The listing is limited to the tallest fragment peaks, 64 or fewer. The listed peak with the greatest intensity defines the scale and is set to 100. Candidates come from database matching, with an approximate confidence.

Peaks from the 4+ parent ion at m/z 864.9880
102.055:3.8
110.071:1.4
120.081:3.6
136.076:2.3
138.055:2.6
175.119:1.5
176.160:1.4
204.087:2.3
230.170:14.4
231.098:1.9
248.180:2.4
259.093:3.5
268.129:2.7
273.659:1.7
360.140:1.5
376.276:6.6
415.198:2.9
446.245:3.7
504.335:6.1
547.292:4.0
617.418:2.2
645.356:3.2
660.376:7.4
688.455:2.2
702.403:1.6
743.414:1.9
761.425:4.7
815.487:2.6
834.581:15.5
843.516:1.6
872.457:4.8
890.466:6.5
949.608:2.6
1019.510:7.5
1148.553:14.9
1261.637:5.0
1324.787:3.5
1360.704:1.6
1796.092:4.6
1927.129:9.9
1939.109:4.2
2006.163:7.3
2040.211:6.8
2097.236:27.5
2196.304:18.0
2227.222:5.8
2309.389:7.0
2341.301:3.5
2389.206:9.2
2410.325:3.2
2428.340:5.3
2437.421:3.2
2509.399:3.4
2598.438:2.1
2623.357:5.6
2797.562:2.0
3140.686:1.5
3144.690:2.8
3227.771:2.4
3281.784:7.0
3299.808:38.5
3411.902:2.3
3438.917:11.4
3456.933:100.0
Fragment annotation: 102.055 is E immonium, 120.081 is F immonium, 230.170 is tag ion, 360.140 is int TEE, 376.276 is y_1, 446.245 is b_2, 547.292 is b_3, 660.376 is b_4, 743.414 is b_5-H2O, 761.425 is b_5, 834.581 is y_3, 872.457 is b_6-H2O, 890.466 is b_6, 949.608 is y_4, 1019.510 is b_7, 1148.553 is b_8, 1261.637 is b_9, 1324.787 is y_7, 1360.704 is b_10, 1796.092 is y_9, 1927.129 is y_10, 2040.211 is y_11, 2097.236 is y_12, 2196.304 is y_13, 2309.389 is y_14, 2623.357 is b_19, 2797.562 is y_18, 3456.933 is precursor
Best candidate: [TMT6plex]-SETITEEELVGLMNK[TMT6plex]FVEDTK[TMT6plex]K[TMT6plex]
Certainty: 99%
Modified residues: a TMT 6/10/11-plex tag on the N-terminus, a TMT 6/10/11-plex tag on K15, a TMT 6/10/11-plex tag on K21 and a TMT 6/10/11-plex tag on K22
Precursor mass error: -0.5 ppm
Intensity explained: 65%
Bond coverage: 16 of 21
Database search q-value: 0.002
Species: Homo sapiens
Neutral mass: 3455.923 Da
Residues the ladder does not order: S1-E2, N14-K15, F16-E18, T20-K21

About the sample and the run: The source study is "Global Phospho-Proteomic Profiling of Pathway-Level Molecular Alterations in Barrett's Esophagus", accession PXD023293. Organism of origin: Homo sapiens. Sample conditions: material: esophageal biopsy; multiplexed: Barrett's esophagus, paired adjacent normal and non-Barrett's control biopsies. The peptides result from digestion with trypsin. Acquisition instrument: Q Exactive HF-X. The software merged each recognised isotope cluster into one peak at charge 1.